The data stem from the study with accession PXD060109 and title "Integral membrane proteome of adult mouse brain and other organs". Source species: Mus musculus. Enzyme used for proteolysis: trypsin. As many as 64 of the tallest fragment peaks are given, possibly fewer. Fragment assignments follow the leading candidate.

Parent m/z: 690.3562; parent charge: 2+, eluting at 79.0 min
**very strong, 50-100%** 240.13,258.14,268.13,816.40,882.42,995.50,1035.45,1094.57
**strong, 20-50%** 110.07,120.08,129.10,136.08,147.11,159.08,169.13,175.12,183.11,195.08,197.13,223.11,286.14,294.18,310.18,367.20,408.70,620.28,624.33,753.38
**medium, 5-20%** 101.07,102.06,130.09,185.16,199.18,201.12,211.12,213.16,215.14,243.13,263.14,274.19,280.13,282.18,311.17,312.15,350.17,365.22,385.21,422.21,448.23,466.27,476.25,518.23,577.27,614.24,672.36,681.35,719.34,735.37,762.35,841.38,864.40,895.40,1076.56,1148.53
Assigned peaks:
147.11: y1 +K
294.18: y2 +F
365.22: y3 +A
466.27: y4 +T
624.33: y6 +GT
753.38: y7 +E
882.42: y8 +E
995.50: y9 +L
1094.57: y10 +V
286.14: b2 +E(+57.02)V
385.21: b3 +V
129.10: y1-H2O
130.09: y1-NH3
735.37: y7-H2O
864.40: y8-H2O
1076.56: y10-H2O
268.13: b2-H2O
367.20: b3-H2O
159.08: a1
258.14: a2
681.35: prec-H2O^2
185.16: internal VL-CO
213.16: internal VL
215.14: internal LE-CO
243.13: internal LE
102.06: E immonium
120.08: F immonium
Putative peptide: E(+57.02)VVLEEGTTAFK [possible, 45%]; else (+57.02)-EVVLEEGTTAFK [unlikely, 25%]